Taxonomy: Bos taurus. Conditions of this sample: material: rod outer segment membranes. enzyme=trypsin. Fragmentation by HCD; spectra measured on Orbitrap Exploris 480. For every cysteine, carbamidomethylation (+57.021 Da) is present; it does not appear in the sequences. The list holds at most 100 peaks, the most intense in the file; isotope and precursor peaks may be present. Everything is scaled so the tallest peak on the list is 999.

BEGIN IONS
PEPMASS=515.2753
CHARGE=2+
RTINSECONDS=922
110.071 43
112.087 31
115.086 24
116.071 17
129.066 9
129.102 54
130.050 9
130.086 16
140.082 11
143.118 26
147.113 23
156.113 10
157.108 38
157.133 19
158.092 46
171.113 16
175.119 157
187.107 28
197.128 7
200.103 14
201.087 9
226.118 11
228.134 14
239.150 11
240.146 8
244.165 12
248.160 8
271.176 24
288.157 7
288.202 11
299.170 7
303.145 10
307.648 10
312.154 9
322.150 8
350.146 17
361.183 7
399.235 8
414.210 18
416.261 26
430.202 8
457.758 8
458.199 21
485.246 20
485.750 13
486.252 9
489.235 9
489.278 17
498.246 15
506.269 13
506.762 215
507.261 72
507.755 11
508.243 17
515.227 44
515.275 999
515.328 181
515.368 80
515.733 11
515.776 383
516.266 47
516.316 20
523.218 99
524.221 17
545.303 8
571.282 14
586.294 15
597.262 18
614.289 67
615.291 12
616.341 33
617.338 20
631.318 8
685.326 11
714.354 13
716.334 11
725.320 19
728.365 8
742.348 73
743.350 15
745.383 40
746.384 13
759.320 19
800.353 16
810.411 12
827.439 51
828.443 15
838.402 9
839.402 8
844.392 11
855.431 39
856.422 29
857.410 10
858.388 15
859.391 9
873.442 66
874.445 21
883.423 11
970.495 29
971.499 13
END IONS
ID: RQEAEQLR
Probability correct: 0.99
PTMs: none
Calculated monoisotopic mass: 1028.5363 Da
Intensity explained: 58%
Cleavages seen: 7 of 7
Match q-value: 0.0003
Fragment assignments: 112.087 -> imm(R-17) | 157.108 -> y1-18 | 158.092 -> y1-17 | 175.119 -> y1 | 201.087 -> EA internal | 271.176 -> y2-17 | 288.202 -> y2 | 307.648 -> b5(2+) | 399.235 -> y3-17 | 414.210 -> b3 | 416.261 -> y3 | 485.246 -> b4 | 486.252 -> b4 isotope | 506.269 -> precursor-18(2+) | 506.762 -> precursor-17(2+) | 507.261 -> precursor-17(2+) isotope | 515.275 -> precursor(2+) | 545.303 -> y4 | 586.294 -> a5 | 597.262 -> b5-17 | 614.289 -> b5 | 615.291 -> b5 isotope | 616.341 -> y5 | 714.354 -> a6 | 725.320 -> b6-17 | 742.348 -> b6 | 743.350 -> b6 isotope | 745.383 -> y6 | 746.384 -> y6 isotope | 827.439 -> a7 | 828.443 -> a7 isotope | 838.402 -> b7-17 | 839.402 -> b7-17 isotope | 855.431 -> b7 | 856.422 -> y7-17 | 873.442 -> y7 | 874.445 -> y7 isotope